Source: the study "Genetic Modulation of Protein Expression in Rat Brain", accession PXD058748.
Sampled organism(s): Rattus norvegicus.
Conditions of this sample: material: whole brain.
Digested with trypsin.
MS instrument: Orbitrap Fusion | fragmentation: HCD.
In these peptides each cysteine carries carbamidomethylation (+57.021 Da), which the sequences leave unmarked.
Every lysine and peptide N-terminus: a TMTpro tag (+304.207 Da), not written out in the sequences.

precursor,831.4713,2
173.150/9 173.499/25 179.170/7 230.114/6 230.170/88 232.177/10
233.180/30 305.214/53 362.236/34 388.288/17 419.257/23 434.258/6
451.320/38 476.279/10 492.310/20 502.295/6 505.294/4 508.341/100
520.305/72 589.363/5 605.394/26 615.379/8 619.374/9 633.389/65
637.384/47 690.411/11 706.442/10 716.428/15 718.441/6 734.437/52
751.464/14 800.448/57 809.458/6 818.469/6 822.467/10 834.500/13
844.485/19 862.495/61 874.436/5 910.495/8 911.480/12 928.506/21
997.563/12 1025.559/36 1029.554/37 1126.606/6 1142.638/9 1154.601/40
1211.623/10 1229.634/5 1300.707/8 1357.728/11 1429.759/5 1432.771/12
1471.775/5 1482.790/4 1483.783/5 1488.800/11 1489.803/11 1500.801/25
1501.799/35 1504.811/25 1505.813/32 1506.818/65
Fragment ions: 451.320 y1 +K; 508.341 y2 +G; 637.384 y3 +E; 800.448 y4 +Y; 928.506 y5 +Q; 1029.554 y6 +T; 1142.638 y7 +L; 1300.707 y9 +GT; 362.236 b1 +G; 419.257 b2 +G; 520.305 b3 +T; 633.389 b4 +L; 734.437 b5 +T; 862.495 b6 +Q; 1025.559 b7 +Y; 1154.601 b8 +E; 1211.623 b9 +G; 619.374 y3-H2O; 910.495 y5-H2O; 911.480 y5-NH3; 502.295 b3-H2O; 615.379 b4-H2O; 716.428 b5-H2O; 844.485 b6-H2O; 492.310 a3; 605.394 a4; 706.442 a5; 834.500 a6; 997.563 a7; 1126.606 a8; 822.467 precursor-H2O 2+; 230.114 internal TQ; 305.214 whole tag
First choice: GGTLTQYEGK (confidence 99%)
PTMs: only the fixed ones | Chemical formula: C61[13C]14H122N14[15N]4O23 | Calculated mass: 1660.9281 Da | Matched intensity: 65% | Cleavages seen: 9 of 9 | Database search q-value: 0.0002